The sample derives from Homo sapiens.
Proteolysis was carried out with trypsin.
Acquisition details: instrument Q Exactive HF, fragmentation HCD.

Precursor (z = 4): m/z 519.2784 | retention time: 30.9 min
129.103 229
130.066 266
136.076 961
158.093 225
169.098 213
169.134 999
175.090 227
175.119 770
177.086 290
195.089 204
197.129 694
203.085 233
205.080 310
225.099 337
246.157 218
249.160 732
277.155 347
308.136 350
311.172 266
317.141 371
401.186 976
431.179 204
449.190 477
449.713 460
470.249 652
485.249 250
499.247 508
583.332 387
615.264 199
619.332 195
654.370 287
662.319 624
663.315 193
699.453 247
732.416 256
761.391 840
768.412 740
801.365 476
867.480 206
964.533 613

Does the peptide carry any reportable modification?
The answer is no.

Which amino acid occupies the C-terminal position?
Arginine (R).

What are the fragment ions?
175.119 y1 +R, 470.249 y4 +GHT, 583.332 y5 +L, 654.370 y6 +A, 768.412 y7 +N, 867.480 y8 +V, 964.533 y9 +P, 225.099 b2 +HS, 449.190 b4 +SH, 317.141 b6²⁺ +PS, 801.365 b8 +PA, 401.186 b8²⁺, 449.713 b9²⁺ +P, 499.247 b10²⁺ +V, 158.093 y1-NH3, 431.179 b4-H2O, 615.264 b6-H2O, 308.136 b6-H2O²⁺, 169.098 PA internal, 169.134 PV-CO internal, 195.089 GH internal, 197.129 PV internal, 311.172 PVN internal

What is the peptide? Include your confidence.
HSSHPSPAPVLPVNALGHTR - confident, 99%

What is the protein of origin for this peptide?
Autism susceptibility gene 2 protein (AUTS2, Q8WXX7), residues 851 to 870.

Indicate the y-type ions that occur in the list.
y1, y4, y5, y6, y7, y8 and y9.

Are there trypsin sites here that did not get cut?
Zero missed sites.

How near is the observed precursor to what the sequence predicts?
A theoretical m/z of 519.2790 puts the error at -1.1 ppm.